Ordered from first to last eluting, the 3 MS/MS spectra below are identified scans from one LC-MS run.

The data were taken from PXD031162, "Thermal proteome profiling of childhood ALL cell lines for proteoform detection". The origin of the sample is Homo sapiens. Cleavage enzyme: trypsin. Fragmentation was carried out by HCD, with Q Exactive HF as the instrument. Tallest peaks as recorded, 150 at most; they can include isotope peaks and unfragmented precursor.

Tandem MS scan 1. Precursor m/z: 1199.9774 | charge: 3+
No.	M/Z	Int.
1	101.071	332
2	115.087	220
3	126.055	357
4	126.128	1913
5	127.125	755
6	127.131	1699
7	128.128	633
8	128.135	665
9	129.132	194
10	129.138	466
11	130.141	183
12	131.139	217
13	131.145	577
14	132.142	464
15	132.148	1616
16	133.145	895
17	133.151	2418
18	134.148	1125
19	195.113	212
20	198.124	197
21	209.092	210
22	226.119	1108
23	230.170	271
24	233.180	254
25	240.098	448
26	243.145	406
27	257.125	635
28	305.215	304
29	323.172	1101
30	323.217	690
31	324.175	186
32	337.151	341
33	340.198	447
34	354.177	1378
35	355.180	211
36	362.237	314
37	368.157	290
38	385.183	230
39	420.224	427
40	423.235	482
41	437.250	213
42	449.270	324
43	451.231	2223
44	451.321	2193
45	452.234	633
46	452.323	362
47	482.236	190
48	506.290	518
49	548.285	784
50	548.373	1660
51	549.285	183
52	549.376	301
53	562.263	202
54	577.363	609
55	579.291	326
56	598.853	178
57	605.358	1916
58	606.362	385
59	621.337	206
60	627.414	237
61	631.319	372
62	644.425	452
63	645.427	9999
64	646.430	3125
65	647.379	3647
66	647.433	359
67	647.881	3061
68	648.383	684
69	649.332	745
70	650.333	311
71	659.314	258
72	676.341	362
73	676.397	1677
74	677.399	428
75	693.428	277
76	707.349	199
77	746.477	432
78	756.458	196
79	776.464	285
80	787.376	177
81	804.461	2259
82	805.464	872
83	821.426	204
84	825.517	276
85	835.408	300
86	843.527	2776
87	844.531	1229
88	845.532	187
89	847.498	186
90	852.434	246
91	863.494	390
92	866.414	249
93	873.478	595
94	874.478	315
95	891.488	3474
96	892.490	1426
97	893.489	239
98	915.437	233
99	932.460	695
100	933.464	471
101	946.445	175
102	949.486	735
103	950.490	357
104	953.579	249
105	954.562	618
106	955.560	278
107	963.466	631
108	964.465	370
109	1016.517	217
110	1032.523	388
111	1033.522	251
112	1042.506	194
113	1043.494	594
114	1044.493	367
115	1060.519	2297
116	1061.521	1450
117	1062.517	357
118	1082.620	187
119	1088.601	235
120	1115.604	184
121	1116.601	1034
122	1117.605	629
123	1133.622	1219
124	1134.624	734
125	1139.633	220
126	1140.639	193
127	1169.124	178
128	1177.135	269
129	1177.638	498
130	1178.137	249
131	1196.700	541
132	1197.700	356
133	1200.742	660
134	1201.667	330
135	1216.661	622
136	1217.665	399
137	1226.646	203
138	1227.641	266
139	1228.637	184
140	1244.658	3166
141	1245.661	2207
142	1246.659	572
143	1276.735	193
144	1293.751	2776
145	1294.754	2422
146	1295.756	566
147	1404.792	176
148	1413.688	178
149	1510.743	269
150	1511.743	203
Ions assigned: 451.321 (y1), 548.373 (y2), 645.427 (y3), 323.217 (y3++), 746.477 (y4), 843.527 (y5), 1196.700 (y8), 598.853 (y8++), 1293.751 (y9), 647.379 (y9++), 1177.135 (y18++), 362.237 (b1), 449.270 (b2), 506.290 (b3), 605.358 (b4), 676.397 (b5), 804.461 (b6), 891.488 (b7), 1116.601 (b9), 1244.658 (b10), 627.414 (y3-H2O), 825.517 (y5-H2O), 953.579 (y6-H2O), 954.562 (y6-NH3), 1082.620 (y7-NH3), 1276.735 (y9-NH3), 1404.792 (y10-NH3), 873.478 (b7-H2O), 1226.646 (b10-H2O), 1227.641 (b10-NH3), 577.363 (a4), 776.464 (a6), 863.494 (a7), 1088.601 (a9), 1216.661 (a10), 195.113 (internal PP), 198.124 (internal PQ-CO), 226.119 (internal PQ), 257.125 (internal QQ), 323.172 (internal QPP), 354.177 (internal PQQ), 385.183 (internal QQQ), 420.224 (internal QPPP), 451.231 (internal PQQP), 482.236 (internal PQQQ), 548.285 (internal PQQPP), 579.291 (internal PPQQQ), 649.332 (internal PPQQPT), 676.341 (internal PPPQQQ), 707.349 (internal PPQQQQ), 101.071 (Imm-Q), 305.215 (tag ion), 126.128 (reporter), 127.125 (reporter), 127.131 (reporter), 128.128 (reporter), 128.135 (reporter), 129.132 (reporter), 129.138 (reporter), 130.141 (reporter), 131.139 (reporter), 131.145 (reporter), 132.142 (reporter), 132.148 (reporter), 133.145 (reporter), 133.151 (reporter), 134.148 (reporter), 324.175 (internal QPP iso1), 355.180 (internal PQQ iso1), 452.234 (internal PQQP iso1), 452.323 (y1 iso1), 549.285 (internal PQQPP iso1), 549.376 (y2 iso1), 606.362 (b4 iso1), 646.430 (y3 iso1), 647.433 (y3 iso2), 647.881 (y9++ iso1), 648.383 (y9++ iso2), 650.333 (internal PPQQPT iso1), 677.399 (b5 iso1), 805.464 (b6 iso1), 844.531 (y5 iso1), 845.532 (y5 iso2), 874.478 (b7-H2O iso1), 892.490 (b7 iso1), 893.489 (b7 iso2), 955.560 (y6-NH3 iso1), 1117.605 (b9 iso1), 1177.638 (y18++ iso1), 1178.137 (y18++ iso2), 1197.700 (y8 iso1), 1217.665 (a10 iso1), 1228.637 (b10-NH3 iso1), 1245.661 (b10 iso1), 1246.659 (b10 iso2), 1294.754 (y9 iso1), 1295.756 (y9 iso2)
Peptide matches:
  [+304.2071]-GSGVAQSPQQPPPQQQQQQPPQQPTPPK[+304.2071] isolated at M+1 (98%)

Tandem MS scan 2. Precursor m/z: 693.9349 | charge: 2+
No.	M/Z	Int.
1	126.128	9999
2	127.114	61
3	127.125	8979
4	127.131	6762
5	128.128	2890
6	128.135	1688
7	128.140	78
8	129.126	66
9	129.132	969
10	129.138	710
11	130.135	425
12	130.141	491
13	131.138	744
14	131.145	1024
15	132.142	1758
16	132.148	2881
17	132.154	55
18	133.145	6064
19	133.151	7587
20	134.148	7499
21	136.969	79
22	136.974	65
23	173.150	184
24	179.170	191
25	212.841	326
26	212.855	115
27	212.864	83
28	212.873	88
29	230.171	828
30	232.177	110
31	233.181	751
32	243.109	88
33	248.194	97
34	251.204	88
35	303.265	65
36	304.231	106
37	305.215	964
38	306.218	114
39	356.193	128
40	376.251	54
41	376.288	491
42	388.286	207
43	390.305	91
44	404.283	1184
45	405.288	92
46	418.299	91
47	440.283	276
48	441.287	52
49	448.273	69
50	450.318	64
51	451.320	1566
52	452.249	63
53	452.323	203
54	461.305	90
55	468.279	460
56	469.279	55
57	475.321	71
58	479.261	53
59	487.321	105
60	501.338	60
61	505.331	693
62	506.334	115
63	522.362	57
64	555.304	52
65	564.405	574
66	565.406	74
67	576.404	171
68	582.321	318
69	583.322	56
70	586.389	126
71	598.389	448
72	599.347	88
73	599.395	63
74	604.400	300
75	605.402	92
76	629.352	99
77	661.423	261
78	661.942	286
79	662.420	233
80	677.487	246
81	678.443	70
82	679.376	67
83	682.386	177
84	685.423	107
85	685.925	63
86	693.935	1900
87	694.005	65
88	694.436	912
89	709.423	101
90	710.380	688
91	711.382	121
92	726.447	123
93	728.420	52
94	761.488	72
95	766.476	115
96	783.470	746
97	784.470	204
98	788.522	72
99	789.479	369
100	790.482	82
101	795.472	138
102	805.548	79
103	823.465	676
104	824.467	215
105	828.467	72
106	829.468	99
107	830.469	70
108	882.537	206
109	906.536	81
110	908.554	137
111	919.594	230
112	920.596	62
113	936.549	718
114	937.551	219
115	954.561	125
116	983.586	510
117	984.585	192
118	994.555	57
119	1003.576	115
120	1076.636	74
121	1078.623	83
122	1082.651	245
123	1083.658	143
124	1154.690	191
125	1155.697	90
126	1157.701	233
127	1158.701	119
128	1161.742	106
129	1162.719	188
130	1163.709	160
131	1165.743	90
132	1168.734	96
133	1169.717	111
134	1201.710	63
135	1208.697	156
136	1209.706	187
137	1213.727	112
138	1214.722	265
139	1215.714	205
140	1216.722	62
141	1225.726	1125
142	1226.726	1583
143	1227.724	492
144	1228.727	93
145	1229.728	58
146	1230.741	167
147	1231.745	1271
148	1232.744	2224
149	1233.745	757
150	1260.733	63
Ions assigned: 451.320 (y1), 598.389 (y2), 726.447 (y3), 783.470 (y4), 882.537 (y5), 983.586 (y6), 404.283 (b1), 505.331 (b2), 604.400 (b3), 661.423 (b4), 789.479 (b5), 936.549 (b6), 709.423 (y3-NH3), 487.321 (b2-H2O), 586.389 (b3-H2O), 376.288 (a1), 576.404 (a3), 761.488 (a5), 908.554 (a6), 685.423 (p-NH3++), 693.935 (p++), 305.215 (tag ion), 126.128 (reporter), 127.125 (reporter), 127.131 (reporter), 128.128 (reporter), 128.135 (reporter), 128.140 (reporter), 129.126 (reporter), 129.132 (reporter), 129.138 (reporter), 130.135 (reporter), 130.141 (reporter), 131.138 (reporter), 131.145 (reporter), 132.142 (reporter), 132.148 (reporter), 132.154 (reporter), 133.145 (reporter), 133.151 (reporter), 134.148 (reporter), 306.218 (tag ion iso1), 405.288 (b1 iso1), 452.323 (y1 iso1), 506.334 (b2 iso1), 599.395 (y2 iso1), 605.402 (b3 iso1), 685.925 (p-NH3++ iso1), 694.436 (p++ iso1), 784.470 (y4 iso1), 790.482 (b5 iso1), 937.551 (b6 iso1), 984.585 (y6 iso1)
Peptide matches:
  [+304.2071]-VTVGQFK[+304.2071] (99%)

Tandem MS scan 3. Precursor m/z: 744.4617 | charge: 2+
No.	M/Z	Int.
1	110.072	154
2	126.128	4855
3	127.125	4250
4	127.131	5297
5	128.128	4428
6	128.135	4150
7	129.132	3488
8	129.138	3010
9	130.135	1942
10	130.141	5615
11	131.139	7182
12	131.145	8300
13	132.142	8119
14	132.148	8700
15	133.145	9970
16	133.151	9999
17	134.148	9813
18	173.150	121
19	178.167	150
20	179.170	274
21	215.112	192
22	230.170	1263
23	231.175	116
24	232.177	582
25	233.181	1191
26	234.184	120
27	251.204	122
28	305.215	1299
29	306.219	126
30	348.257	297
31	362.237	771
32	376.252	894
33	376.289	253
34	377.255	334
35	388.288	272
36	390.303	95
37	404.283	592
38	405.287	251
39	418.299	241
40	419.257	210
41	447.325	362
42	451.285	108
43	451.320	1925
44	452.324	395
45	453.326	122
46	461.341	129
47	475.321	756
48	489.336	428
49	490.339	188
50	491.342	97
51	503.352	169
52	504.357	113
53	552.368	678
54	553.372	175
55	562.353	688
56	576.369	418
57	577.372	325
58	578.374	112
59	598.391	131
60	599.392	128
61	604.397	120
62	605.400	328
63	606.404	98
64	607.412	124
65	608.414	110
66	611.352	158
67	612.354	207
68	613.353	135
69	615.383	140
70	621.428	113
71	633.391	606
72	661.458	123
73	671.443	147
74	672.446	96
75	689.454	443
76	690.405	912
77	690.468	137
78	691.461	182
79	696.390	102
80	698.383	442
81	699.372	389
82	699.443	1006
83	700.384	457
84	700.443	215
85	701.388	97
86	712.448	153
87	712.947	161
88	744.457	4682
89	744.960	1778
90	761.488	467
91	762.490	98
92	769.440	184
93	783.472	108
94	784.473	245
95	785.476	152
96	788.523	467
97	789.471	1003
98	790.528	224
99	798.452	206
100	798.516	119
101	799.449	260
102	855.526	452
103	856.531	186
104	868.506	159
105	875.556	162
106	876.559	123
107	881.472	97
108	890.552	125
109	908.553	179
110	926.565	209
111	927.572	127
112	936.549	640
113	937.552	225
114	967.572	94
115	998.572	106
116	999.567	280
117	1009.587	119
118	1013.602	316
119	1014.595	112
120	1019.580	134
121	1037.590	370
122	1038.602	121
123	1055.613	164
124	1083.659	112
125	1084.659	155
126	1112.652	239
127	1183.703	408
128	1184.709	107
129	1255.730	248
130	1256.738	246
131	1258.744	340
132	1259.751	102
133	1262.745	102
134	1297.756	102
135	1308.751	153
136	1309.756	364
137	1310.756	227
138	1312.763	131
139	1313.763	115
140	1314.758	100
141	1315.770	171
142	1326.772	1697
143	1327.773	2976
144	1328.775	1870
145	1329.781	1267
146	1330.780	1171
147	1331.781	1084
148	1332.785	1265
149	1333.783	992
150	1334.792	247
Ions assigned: 451.320 (y1), 552.368 (y2), 699.443 (y3), 855.526 (y5), 926.565 (y6), 1013.602 (y7), 362.237 (b1), 475.321 (b2), 562.353 (b3), 633.391 (b4), 690.405 (b5), 936.549 (b7), 1037.590 (b8), 908.553 (y6-H2O), 615.383 (b4-H2O), 1019.580 (b8-H2O), 447.325 (a2), 744.457 (p++), 305.215 (tag ion), 126.128 (reporter), 127.125 (reporter), 127.131 (reporter), 128.128 (reporter), 128.135 (reporter), 129.132 (reporter), 129.138 (reporter), 130.135 (reporter), 130.141 (reporter), 131.139 (reporter), 131.145 (reporter), 132.142 (reporter), 132.148 (reporter), 133.145 (reporter), 133.151 (reporter), 134.148 (reporter), 306.219 (tag ion iso1), 452.324 (y1 iso1), 453.326 (y1 iso2), 553.372 (y2 iso1), 700.443 (y3 iso1), 744.960 (p++ iso1), 856.531 (y5 iso1), 927.572 (y6 iso1), 937.552 (b7 iso1), 1038.602 (b8 iso1)
Peptide matches:
  [+304.2071]-GLSAGVFTK[+304.2071] (99%)